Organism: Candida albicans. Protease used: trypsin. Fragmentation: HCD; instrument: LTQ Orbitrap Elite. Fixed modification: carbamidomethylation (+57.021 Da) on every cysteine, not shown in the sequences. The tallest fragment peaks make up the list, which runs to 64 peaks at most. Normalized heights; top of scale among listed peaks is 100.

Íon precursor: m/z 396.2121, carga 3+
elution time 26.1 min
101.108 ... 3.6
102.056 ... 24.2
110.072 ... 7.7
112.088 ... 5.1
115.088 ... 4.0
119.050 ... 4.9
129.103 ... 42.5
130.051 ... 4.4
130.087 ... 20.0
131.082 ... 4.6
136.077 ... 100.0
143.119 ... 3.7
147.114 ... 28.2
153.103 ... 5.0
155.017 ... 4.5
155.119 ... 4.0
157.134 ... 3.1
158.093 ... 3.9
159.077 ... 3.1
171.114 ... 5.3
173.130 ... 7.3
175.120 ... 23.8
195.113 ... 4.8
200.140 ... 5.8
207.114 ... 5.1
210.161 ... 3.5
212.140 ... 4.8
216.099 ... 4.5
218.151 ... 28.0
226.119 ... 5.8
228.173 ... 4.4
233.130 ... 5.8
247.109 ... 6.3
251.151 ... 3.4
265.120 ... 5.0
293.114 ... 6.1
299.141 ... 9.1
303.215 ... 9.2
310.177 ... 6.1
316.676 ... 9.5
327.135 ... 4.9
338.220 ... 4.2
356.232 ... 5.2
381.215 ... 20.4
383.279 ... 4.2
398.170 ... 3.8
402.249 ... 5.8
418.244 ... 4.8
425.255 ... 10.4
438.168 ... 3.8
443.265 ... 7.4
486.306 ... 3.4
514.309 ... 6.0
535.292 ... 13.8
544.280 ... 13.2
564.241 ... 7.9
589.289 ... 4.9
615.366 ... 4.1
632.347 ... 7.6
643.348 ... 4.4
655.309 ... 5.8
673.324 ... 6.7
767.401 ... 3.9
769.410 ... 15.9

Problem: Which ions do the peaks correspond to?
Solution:
y(1) +K: 147.114
y(2) +A: 218.151
y(3) +Y: 381.215
y(4) +Y: 544.280
y(5) +E: 673.324
b(2) +KV: 228.173
b(3) +Q: 356.232
b(4) +S: 443.265
b(6) +AE: 643.348
y(1)-H2O: 129.103
y(1)-NH3: 130.087
y(2)-H2O: 200.140
y(5)-H2O: 655.309
b(2)-H2O: 210.161
b(3)-H2O: 338.220
b(4)-H2O: 425.255
a(1): 101.108
int SA-CO: 131.082
int SA: 159.077
int QS: 216.099
int EY-CO: 265.120
int EY: 293.114
int YY-CO: 299.141
int YY: 327.135
imm(E): 102.056
imm(Y): 136.077

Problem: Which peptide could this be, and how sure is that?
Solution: KVQSAEYYAK
Estimated probability: 0.99

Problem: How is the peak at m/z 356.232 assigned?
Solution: m/z 356.232 corresponds to b(3), i.e. the first 3 residues (KVQ), charge 1+.

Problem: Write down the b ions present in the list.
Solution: b2, b3, b4 and b6.